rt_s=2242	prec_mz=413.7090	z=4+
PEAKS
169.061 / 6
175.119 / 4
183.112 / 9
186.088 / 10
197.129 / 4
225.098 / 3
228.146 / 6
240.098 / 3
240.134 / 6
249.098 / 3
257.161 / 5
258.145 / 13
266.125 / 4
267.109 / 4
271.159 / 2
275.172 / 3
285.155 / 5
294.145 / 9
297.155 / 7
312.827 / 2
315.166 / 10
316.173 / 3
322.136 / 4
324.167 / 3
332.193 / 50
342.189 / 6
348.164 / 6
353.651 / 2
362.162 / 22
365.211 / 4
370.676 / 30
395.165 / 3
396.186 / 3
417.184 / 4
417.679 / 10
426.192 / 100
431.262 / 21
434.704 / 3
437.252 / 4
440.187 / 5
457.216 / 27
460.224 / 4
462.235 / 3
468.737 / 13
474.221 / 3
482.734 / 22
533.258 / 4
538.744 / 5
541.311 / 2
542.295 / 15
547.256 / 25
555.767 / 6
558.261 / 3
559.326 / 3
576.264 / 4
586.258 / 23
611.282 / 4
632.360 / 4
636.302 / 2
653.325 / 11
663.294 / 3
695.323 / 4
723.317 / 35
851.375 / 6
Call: RANDEHQIEQVGQK (very high, 99%)
Elemental formula: C67H110N24O25
Error: -0.3 ppm
Intensity explained: 73%
Measured neutral mass: 1650.807 Da
Order not shown by the fragments: R1-A2, Q13-K14
Marked peaks: {"186.088": "AN internal", "228.146": "b_2", "249.098": "EH-H2O internal", "257.161": "y_2-H2O", "258.145": "y_2-NH3", "266.125": "HQ internal", "267.109": "EH internal", "275.172": "y_2", "285.155": "QVG internal", "315.166": "y_3-NH3", "332.193": "y_3", "342.189": "b_3", "353.651": "b_6-NH3++", "362.162": "b_6++", "395.165": "EHQ internal", "417.184": "b_7-H2O++", "417.679": "b_7-NH3++", "426.192": "b_7++", "431.262": "y_4", "440.187": "b_4-NH3", "457.216": "b_4", "474.221": "b_8-NH3++", "482.734": "b_8++", "538.744": "b_9-NH3++", "542.295": "y_5-NH3", "547.256": "b_9++", "558.261": "a_5", "559.326": "y_5", "586.258": "b_5", "611.282": "b_10++", "695.323": "a_6", "723.317": "b_6", "851.375": "b_7"}

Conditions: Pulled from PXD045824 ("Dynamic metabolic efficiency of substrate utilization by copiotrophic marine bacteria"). The study's record names Alteromonas macleodii and Ruegeria pomeroyi DSS-3. Recorded for this sample: strain: DSS-3; material: cells; medium: acetate. Digestion: trypsin. Instrument for these spectra: Orbitrap Fusion.